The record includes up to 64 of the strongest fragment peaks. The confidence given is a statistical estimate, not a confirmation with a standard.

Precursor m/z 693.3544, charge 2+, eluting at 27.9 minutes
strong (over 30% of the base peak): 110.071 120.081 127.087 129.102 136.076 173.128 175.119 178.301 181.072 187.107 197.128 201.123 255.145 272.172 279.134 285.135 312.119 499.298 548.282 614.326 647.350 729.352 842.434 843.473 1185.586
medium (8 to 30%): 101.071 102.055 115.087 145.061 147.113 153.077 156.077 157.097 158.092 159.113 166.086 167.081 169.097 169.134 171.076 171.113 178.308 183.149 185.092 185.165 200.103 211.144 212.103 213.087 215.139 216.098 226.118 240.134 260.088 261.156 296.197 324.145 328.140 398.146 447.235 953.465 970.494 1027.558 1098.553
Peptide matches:
1. VSGDPSPVVTWNK (confidence 99%)
Mods: none
Theoretical neutral mass: 1384.6987 Da
Precursor mass error: -3.2 ppm
Cleavages seen: 8 of 12
Protein match: Basement membrane-specific heparan sulfate proteoglycan core protein (O3P69_003490, A0AAW0UMJ9)
Position in protein: 1322-1334
Organism: Scylla paramamosain
Order not fixed by the main ion series: V1-S2, G3-D4, P5-S6, P7-V8
Matched peaks: 129.102 (y(1)-H2O); 147.113 (y(1)); 159.113 (a(2)); 169.097 (b(2)-H2O); 187.107 (b(2)); 226.118 (b(3)-H2O); 261.156 (y(2)); 447.235 (y(3)); 548.282 (y(4)); 647.350 (y(5)); 843.473 (y(7)); 1027.558 (y(9))

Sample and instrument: The biological source of the sample is Scylla paramamosain. Cleavage enzyme: trypsin. The instrument was Orbitrap Fusion Lumos, and the fragmentation method was HCD.